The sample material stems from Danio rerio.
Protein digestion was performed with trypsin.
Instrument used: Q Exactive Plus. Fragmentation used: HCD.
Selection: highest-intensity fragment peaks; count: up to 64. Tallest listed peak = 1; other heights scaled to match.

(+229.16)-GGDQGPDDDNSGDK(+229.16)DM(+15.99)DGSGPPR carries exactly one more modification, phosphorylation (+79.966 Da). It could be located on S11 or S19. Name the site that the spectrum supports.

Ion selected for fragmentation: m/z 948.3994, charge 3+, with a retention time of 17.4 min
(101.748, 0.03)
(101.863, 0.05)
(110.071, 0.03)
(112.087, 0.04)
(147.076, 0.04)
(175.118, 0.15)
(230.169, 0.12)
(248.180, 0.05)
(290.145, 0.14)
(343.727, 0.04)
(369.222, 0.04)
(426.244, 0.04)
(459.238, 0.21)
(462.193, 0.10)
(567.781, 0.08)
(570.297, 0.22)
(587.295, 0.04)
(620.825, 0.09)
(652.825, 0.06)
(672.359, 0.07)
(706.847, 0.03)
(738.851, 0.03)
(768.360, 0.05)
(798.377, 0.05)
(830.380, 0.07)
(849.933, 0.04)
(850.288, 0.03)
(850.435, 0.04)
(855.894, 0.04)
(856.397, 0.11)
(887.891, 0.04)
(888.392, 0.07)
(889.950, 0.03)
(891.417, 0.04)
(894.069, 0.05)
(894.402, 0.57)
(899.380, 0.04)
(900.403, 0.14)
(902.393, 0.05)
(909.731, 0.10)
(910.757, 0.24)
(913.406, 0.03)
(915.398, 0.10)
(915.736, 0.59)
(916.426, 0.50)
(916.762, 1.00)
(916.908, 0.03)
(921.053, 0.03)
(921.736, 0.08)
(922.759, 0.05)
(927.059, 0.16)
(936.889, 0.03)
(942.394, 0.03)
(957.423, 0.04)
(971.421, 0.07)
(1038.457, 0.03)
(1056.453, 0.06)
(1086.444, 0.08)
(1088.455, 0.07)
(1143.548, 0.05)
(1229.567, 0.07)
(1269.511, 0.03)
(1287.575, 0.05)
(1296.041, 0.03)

Placement on S11 fits y6 at 570.297, y10++ at 652.825 and y12++ at 738.851; placement on S19 does not. Site = S11; peptide = (+229.16)-GGDQGPDDDNS(+79.97)GDK(+229.16)DM(+15.99)DGSGPPR.

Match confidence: 0.99
Explained peaks: 112.087 (immonium R-NH3), 175.118 (y1), 230.169 (tag ion), 369.222 (y3), 426.244 (y4), 459.238 (b3), 570.297 (y6), 587.295 (b4), 620.825 (y10-CH4SO++), 652.825 (y10++), 706.847 (y12-CH4SO++), 738.851 (y12++), 768.360 (y8-CH4SO), 830.380 (y14-H3PO4++), 856.397 (b7), 887.891 (y15-H3PO4++), 888.392 (y15-H3PO4++ M+1), 915.736 (p-H3PO4+++), 927.059 (p-CH4SO+++), 936.889 (y15++), 942.394 (p-H2O+++), 957.423 (b15-H3PO4++), 971.421 (b8), 1086.444 (b9), 1088.455 (b17-H3PO4++), 1269.511 (b11-H3PO4)